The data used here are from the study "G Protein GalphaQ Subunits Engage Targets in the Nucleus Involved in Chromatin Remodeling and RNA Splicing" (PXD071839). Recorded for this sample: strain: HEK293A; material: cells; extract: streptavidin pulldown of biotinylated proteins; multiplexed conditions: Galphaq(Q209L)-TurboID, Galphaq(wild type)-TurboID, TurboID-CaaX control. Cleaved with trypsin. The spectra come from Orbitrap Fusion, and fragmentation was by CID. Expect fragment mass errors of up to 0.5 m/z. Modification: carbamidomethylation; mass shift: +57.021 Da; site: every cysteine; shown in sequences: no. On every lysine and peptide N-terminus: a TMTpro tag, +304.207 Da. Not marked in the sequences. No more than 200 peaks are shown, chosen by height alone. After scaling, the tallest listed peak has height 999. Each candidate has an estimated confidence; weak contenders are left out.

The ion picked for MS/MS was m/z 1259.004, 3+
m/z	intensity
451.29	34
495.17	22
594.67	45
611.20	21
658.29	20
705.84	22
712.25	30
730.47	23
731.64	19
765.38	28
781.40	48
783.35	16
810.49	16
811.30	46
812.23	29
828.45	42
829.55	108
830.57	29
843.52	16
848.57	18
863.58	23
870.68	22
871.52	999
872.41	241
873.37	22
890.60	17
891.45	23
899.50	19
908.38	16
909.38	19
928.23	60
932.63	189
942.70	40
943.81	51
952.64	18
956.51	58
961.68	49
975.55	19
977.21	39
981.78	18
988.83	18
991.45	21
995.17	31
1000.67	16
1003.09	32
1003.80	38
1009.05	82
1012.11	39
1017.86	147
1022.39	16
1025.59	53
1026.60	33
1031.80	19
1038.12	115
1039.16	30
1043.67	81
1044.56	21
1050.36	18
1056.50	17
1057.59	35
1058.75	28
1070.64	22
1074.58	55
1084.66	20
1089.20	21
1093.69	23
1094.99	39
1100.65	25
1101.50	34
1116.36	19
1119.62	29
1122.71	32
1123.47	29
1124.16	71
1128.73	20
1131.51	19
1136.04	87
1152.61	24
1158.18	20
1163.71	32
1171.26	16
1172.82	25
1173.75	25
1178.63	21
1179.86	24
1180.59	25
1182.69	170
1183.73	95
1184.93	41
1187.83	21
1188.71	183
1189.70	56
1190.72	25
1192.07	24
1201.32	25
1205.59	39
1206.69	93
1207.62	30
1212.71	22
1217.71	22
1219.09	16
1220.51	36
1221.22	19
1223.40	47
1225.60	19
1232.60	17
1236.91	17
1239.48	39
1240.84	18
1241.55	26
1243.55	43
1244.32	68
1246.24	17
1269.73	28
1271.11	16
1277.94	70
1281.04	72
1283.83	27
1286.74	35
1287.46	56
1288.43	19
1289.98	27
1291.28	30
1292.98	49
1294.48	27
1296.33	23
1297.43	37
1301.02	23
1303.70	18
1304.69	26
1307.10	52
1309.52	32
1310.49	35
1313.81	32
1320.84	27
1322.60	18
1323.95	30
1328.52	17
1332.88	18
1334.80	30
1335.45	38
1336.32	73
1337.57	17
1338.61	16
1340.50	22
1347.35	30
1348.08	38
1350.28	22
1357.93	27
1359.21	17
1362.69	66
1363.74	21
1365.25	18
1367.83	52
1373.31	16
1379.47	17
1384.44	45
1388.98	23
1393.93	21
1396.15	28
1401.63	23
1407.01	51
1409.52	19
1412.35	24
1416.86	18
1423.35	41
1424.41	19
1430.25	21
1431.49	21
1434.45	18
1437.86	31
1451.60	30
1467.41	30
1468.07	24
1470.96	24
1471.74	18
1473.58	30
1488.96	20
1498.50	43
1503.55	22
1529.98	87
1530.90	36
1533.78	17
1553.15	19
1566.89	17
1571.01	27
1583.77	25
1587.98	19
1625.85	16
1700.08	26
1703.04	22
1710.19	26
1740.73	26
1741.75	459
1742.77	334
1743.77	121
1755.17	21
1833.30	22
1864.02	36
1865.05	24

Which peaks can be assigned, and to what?
451.29,y1
730.47,b4
781.40,y4
829.55,b5
830.57,b5 13C
871.52,y12^2
932.63,b14^2
942.70,b6
1009.05,b16-H2O^2 or b16-NH3^2
1017.86,b16^2
1038.12,y15^2
1043.67,b7
1044.56,b7 13C
1057.59,y6
1058.75,y6 13C
1094.99,y16^2
1188.71,b8-H2O
1206.69,b8
1207.62,b8 13C
1529.98,b11
1530.90,b11 13C
1741.75,y12
1742.77,y12 13C
1864.02,b14
1865.05,b14 13C

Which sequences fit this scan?
AQILVLTYPLIGNYGIPPDEMDEFGLCK (99%)

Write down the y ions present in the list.
y1, y4, y6, y12, y15 and y16.